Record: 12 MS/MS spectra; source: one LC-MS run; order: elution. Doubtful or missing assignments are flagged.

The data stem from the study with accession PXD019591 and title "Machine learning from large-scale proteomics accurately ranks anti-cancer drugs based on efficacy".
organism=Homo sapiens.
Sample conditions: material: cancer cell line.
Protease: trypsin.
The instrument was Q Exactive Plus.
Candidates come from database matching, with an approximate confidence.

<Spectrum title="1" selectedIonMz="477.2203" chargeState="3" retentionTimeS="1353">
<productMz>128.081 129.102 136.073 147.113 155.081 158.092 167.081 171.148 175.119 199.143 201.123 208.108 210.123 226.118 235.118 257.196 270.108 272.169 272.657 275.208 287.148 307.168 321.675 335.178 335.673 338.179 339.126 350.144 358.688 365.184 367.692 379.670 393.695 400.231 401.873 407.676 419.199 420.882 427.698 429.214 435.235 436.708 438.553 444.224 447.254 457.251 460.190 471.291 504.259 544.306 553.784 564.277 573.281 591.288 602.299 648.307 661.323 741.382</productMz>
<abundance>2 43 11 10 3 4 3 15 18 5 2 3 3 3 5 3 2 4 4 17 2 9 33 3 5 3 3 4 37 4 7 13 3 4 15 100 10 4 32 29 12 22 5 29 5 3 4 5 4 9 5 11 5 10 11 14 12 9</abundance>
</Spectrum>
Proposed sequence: AGPHDIGAS(+79.97)PGDKK
Confidence: 0.99
Modifications: phosphorylation on S9 | Chemical formula: C57H93N18O23P | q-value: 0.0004 | Neutral mass: 1428.639 Da | Specificity: one end was not made by the enzyme | Order not fixed by the main ion series: A1-P3, H4-I6, A8-S9, G11-D12
Matched peaks: 147.113: y1 | 275.208: y2 | 447.254: y4 | 544.306: y5 | 272.657: y5++ | 226.118: b3 | 591.288: b6 | 648.307: b7 | 129.102: y1-H2O | 257.196: y2-H2O | 307.168: y6-H3PO4++ | 741.382: y8-H3PO4 | 553.784: y11-H3PO4++ | 208.108: b3-H2O | 460.190: b5-H2O | 573.281: b6-H2O

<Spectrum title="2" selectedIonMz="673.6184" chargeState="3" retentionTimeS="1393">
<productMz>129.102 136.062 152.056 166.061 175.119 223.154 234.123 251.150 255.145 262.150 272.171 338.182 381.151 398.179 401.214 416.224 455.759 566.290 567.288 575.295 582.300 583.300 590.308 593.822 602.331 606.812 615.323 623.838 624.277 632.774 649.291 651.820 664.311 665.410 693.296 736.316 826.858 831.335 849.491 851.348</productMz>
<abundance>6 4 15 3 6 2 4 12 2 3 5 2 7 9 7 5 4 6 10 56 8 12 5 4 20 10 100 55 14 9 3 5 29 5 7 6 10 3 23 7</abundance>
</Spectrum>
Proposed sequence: LHSY(+79.97)SSPSTKN(+0.98)SSGGGESR
Confidence: 0.65
Neutral mass: 2017.833 Da
Matched peaks: 175.119: y1 | 262.150: y2 | 649.291: y7 | 736.316: y8 | 851.348: y9 | 251.150: b2 | 338.182: b3 | 624.277: y13-NH3++ | 223.154: a2

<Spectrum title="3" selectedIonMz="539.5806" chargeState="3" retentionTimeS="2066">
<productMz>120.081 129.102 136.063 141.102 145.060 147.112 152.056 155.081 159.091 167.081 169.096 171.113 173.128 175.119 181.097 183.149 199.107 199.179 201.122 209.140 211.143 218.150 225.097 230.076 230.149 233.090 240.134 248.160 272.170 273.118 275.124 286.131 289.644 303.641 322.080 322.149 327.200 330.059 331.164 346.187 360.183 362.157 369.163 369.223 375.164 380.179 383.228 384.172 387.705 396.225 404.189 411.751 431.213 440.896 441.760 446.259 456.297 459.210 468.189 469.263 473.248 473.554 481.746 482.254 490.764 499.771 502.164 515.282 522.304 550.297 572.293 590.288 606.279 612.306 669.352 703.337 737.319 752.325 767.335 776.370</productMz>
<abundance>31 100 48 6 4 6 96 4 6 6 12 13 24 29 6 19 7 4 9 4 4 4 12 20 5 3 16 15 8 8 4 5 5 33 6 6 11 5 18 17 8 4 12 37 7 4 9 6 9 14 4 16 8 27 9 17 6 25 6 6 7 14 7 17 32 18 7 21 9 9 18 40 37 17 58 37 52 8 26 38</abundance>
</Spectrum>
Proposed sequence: IPSHHFMPGS(+79.97)PTKT
Confidence: 0.98
Modifications: phosphorylation on S10 | Chemical formula: C69H106N19O22PS | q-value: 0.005 | Neutral mass: 1615.720 Da | Specificity: one end was not made by the enzyme | Order not fixed by the main ion series: S3-H5, P8-S10, P11-T12, K13-T14
Matched peaks: 248.160: y2 | 446.259: y4 | 767.335: y7 | 384.172: y7++ | 752.325: y13++ | 211.143: b2 | 572.293: b5 | 360.183: b6++ | 230.149: y2-H2O | 515.282: y5-H3PO4 | 669.352: y7-H3PO4 | 375.164: y7-H2O++ | 703.337: y13-H3PO4++ | 183.149: a2 | 322.080: int(PGS(+79.97)) | 322.149: int(PSH) | 327.200: int(PTK) | 362.157: int(SHH) | 459.210: int(PSHH) | 606.279: int(PSHHF) | 737.319: int(PSHHFM) | 120.081: imm F

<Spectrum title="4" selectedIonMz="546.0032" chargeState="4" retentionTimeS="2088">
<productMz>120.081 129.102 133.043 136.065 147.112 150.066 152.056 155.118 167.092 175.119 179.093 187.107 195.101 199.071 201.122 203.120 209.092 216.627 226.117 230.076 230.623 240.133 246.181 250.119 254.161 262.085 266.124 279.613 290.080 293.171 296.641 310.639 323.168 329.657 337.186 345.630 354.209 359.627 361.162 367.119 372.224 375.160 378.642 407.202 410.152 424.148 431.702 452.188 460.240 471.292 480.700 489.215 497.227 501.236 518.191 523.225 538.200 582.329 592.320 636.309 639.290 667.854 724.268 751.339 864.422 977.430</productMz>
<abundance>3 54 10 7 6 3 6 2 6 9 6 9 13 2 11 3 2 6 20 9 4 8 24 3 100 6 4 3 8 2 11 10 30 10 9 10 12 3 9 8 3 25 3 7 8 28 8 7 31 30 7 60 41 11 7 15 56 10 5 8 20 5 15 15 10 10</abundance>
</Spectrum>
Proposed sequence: RPS(+79.97)HC(+57.02)ELDLAEGHQPQKV
Confidence: 0.90
Modifications: phosphorylation on S3 and carbamidomethylation on C5 | Chemical formula: C88H142N29O32PS | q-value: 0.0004 | Neutral mass: 2179.984 Da | Specificity: one end was not made by the enzyme | Order not fixed by the main ion series: R1-P2, S3-H4, L7-D8, L9-Q14, P15-Q16, K17-V18
Matched peaks: 246.181: y2 | 471.292: y4 | 667.854: y12++ | 254.161: b2 | 279.613: b4++ | 359.627: b5++ | 424.148: b6++ | 538.200: b8++ | 582.329: y5-NH3 | 460.240: b4-H3PO4 | 230.623: b4-H3PO4++ | 310.639: b5-H3PO4++ | 375.160: b6-H3PO4++ | 431.702: b7-H3PO4++ | 977.430: b8-H3PO4 | 489.215: b8-H3PO4++ | 226.117: int(QP) | 262.085: int(C(+57.02)E-CO) | 266.124: int(HQ) | 290.080: int(C(+57.02)E) | 452.188: int(EGHQ) | 518.191: int(C(+57.02)ELD) | 133.043: imm C(cam)

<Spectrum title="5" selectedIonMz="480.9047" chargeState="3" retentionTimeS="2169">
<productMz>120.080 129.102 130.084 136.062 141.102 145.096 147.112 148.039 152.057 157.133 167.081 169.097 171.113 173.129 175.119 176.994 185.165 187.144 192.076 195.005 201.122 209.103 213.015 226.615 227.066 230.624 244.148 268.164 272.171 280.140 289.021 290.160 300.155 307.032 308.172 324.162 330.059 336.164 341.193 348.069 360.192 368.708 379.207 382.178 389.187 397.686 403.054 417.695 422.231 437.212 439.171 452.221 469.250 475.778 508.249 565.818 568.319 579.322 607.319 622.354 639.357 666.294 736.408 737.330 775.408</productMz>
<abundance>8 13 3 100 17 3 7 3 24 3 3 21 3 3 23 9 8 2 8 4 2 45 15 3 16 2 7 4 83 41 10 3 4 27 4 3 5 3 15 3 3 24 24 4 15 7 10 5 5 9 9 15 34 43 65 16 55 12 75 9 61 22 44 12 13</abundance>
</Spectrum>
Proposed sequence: AHAVEVPAVQS(+79.97)PR
Confidence: 0.99
Modifications: phosphorylation on S11 | Chemical formula: C59H98N19O21P | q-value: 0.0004 | Neutral mass: 1439.692 Da | Specificity: one end was not made by the enzyme | Order not fixed by the main ion series: A1-H2, V9-Q10
Matched peaks: 175.119: y1 | 272.171: y2 | 439.171: y3 | 666.294: y5 | 737.330: y6 | 417.695: y7++ | 209.103: b2 | 280.140: b3 | 379.207: b4 | 508.249: b5 | 607.319: b6 | 775.408: b8 | 341.193: y3-H3PO4 | 469.250: y4-H3PO4 | 568.319: y5-H3PO4 | 639.357: y6-H3PO4 | 736.408: y7-H3PO4 | 368.708: y7-H3PO4++ | 579.322: a6 | 141.102: int(PA-CO) | 169.097: int(PA) | 171.113: int(AV) | 268.164: int(VPA) | 300.155: int(AVE) | 308.172: int(HAV) | 437.212: int(HAVE)

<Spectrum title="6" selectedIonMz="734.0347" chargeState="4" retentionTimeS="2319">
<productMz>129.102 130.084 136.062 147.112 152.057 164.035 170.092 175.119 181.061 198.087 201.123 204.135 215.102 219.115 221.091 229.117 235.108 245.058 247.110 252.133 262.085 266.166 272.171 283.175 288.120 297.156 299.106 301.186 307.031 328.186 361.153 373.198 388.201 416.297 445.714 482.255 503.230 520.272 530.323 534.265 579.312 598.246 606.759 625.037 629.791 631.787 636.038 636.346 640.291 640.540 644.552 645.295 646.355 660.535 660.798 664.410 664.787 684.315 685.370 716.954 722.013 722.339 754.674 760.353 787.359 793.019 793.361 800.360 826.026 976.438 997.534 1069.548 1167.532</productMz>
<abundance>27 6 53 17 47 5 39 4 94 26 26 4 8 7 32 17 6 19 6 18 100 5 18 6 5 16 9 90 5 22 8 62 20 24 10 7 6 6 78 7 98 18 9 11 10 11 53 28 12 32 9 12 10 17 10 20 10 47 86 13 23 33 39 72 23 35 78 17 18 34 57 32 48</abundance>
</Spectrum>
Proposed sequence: NM(+15.99)VDLVNTHHLHS(+79.97)S(+79.97)S(+79.97)DDEDDRLK
Confidence: 0.30
Other possibilities: NM(+15.99)VDLVNT(+79.97)HHLHS(+79.97)S(+79.97)SDDEDDRLK (0.25); NM(+15.99)VDLVNT(+79.97)HHLHS(+79.97)SS(+79.97)DDEDDRLK (0.20); NM(+15.99)VDLVNT(+79.97)HHLHSS(+79.97)S(+79.97)DDEDDRLK (0.15)
Neutral mass: 2932.110 Da
Matched peaks (best match): 147.112: y1 | 416.297: y3 | 266.166: y4++ | 646.355: y5 | 388.201: y6++ | 445.714: y7++ | 503.230: y8++ | 262.085: b2 | 361.153: b3 | 129.102: y1-H2O | 130.084: y1-NH3 | 198.087: b2-CH4SO | 245.058: b2-NH3 | 297.156: b3-CH4SO

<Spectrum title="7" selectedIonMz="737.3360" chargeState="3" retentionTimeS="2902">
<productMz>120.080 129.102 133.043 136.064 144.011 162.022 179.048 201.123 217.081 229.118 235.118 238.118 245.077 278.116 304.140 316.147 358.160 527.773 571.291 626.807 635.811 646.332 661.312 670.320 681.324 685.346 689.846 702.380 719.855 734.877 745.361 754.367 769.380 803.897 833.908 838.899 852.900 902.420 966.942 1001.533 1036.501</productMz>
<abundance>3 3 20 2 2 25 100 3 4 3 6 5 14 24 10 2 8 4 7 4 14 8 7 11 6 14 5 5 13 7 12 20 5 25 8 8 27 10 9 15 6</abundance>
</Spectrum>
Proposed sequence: APS(+79.97)PHVVQENLHSEVVEVC(+57.02)
Confidence: 0.95
Modifications: phosphorylation on S3 and carbamidomethylation on C19 | Chemical formula: C91H145N26O34PS | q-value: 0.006 | Neutral mass: 2208.986 Da | Specificity: one end was not made by the enzyme | Order not fixed by the main ion series: A1-V16
Matched peaks: 179.048: y1 | 278.116: y2 | 902.420: b16++ | 966.942: b17++ | 238.118: b3-H3PO4 | 571.291: b6-H3PO4 | 646.332: b12-H3PO4++ | 689.846: b13-H3PO4++ | 754.367: b14-H3PO4++ | 803.897: b15-H3PO4++ | 201.123: int(EV-CO) | 217.081: int(SE) | 229.118: int(EV) | 235.118: int(PH) | 316.147: int(SEV) | 133.043: imm C(cam)

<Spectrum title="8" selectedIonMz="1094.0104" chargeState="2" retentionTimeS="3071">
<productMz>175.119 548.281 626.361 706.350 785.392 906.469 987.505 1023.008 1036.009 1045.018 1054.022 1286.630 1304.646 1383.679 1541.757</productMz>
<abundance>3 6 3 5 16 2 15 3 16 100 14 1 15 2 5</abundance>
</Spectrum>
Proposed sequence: DYIRPAS(+79.97)PATETVPAFSER
Confidence: 0.90
Modifications: phosphorylation on S7 | Chemical formula: C93H144N25O34P | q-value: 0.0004 | Neutral mass: 2186.006 Da | Specificity: one end was not made by the enzyme | Order not fixed by the main ion series: D1-R4, P5-S7, P8-E11, T12-V13, P14-E18
Matched peaks: 175.119: y1 | 706.350: y6 | 906.469: y8 | 1304.646: y12 | 548.281: b4 | 1286.630: y12-H2O | 1541.757: y15-H3PO4 | 987.505: y18-H3PO4++ | 785.392: b7-H3PO4 | 1383.679: b13-H3PO4 | 1045.018: precursor-H3PO4++

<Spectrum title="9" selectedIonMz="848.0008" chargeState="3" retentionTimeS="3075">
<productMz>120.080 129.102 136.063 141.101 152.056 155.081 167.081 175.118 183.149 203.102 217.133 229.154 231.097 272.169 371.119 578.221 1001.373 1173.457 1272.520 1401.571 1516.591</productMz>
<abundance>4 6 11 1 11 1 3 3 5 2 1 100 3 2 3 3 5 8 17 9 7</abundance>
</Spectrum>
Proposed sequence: SC(+57.02)FHSHMNTAVEDAS(+79.97)DDESIPI
Confidence: 0.55
Other possibilities: SC(+57.02)FHSHMNTAVEDASDDES(+79.97)IPI (0.35)
Neutral mass: 2540.981 Da
Matched peaks (best match): 229.154: y2 | 1001.373: b8 | 1173.457: b10 | 1272.520: b11 | 1401.571: b12 | 1516.591: b13 | 578.221: b10-H2O++ | 120.080: imm F

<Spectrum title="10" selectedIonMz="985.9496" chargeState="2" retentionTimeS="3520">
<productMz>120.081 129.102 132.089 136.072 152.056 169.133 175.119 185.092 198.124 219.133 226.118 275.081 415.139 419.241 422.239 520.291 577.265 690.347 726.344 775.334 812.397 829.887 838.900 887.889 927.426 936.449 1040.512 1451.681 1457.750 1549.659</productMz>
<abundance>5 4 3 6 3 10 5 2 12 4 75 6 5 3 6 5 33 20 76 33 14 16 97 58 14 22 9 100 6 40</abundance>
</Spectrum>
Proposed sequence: PVPQPSS(+79.97)ASLDEYTLMR
Confidence: 0.45
Other possibilities: PVPQPS(+79.97)SASLDEYTLMR (0.25); PVPQPSSAS(+79.97)LDEYTLMR (0.25)
Neutral mass: 1969.885 Da
Matched peaks (best match): 175.119: y1 | 419.241: y3 | 520.291: y4 | 812.397: y6 | 927.426: y7 | 1040.512: y8 | 1549.659: y13 | 775.334: y13++ | 887.889: y15++ | 422.239: b4 | 1451.681: y13-H3PO4 | 726.344: y13-H3PO4++ | 838.900: y15-H3PO4++ | 169.133: a2 | 185.092: int(PS) | 198.124: int(PQ-CO) | 226.118: int(PQ)

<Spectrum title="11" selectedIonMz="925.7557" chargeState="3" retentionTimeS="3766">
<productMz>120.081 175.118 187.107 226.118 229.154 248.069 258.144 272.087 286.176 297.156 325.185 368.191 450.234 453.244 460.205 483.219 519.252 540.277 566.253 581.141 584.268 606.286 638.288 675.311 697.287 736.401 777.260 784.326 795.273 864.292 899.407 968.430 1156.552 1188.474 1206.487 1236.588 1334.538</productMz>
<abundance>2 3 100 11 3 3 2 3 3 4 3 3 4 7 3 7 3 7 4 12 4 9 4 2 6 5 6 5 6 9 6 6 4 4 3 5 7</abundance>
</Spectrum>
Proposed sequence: SC(+57.02)S(+79.97)PSPVSPQVQPQAADTISDSVAVPA
Confidence: 0.60
Other possibilities: SC(+57.02)SPS(+79.97)PVSPQVQPQAADTISDSVAVPA (0.25)
Neutral mass: 2774.245 Da
Matched peaks (best match): 187.107: y2 | 286.176: y3 | 248.069: b2 | 795.273: b7 | 1206.487: b11 | 1334.538: b12 | 581.141: b5-H2O | 777.260: b7-H2O | 784.326: b8-H3PO4 | 864.292: b8-H2O | 1188.474: b11-H2O | 226.118: int(PQ) | 258.144: int(SVA) | 297.156: int(PQA) | 325.185: int(PQV) | 368.191: int(PQAA) | 453.244: int(PQVQ) | 483.219: int(PQAAD) | 584.268: int(PQAADT)

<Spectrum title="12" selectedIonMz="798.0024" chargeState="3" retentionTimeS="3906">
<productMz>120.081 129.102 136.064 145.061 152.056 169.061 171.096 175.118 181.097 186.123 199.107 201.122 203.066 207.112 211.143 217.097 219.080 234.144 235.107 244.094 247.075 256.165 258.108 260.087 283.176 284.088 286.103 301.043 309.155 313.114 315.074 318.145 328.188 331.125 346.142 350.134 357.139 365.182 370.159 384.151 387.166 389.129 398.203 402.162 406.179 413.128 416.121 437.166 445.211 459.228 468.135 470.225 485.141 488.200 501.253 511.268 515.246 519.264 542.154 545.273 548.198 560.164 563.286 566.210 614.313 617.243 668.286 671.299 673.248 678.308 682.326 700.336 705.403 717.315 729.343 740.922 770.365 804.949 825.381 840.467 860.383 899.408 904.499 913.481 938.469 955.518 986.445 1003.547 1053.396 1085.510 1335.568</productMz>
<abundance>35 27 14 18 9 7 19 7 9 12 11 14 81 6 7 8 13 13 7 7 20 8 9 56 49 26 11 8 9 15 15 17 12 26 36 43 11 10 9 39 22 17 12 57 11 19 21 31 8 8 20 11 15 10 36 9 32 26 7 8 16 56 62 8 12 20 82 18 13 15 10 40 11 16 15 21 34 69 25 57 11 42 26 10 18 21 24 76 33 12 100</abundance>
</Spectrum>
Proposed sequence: SGDAAIVDMVPGKPMC(+57.02)VESFS(+79.97)D
Confidence: 0.98
Modifications: carbamidomethylation on C16 and phosphorylation on S21 | Chemical formula: C97H155N24O38PS3 | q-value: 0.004 | Neutral mass: 2390.985 Da | Specificity: one end was not made by the enzyme | Order not fixed by the main ion series: S1-G2, V10-F20, S21-D22
Matched peaks: 301.043: y2 | 145.061: b2 | 260.087: b3 | 331.125: b4 | 402.162: b5 | 515.246: b6 | 614.313: b7 | 729.343: b8 | 860.383: b9 | 203.066: y2-H3PO4 | 350.134: y3-H3PO4 | 437.166: y4-H3PO4 | 566.210: y5-H3PO4 | 1053.396: y9-H3PO4 | 1335.568: y12-H3PO4 | 668.286: y12-H3PO4++ | 313.114: b4-H2O | 384.151: b5-H2O | 244.094: int(GDA) | 256.165: int(AAI) | 258.108: int(DAA) | 283.176: int(PGK) | 328.188: int(IVD) | 346.142: int(VDM) | 389.129: int(PMC(+57.02)) | 445.211: int(VDMV) | 459.228: int(IVDM) | 488.200: int(PMC(+57.02)V) | 511.268: int(PGKPM) | 617.243: int(PMC(+57.02)VE) | 671.299: int(PGKPMC(+57.02)) | 120.081: imm F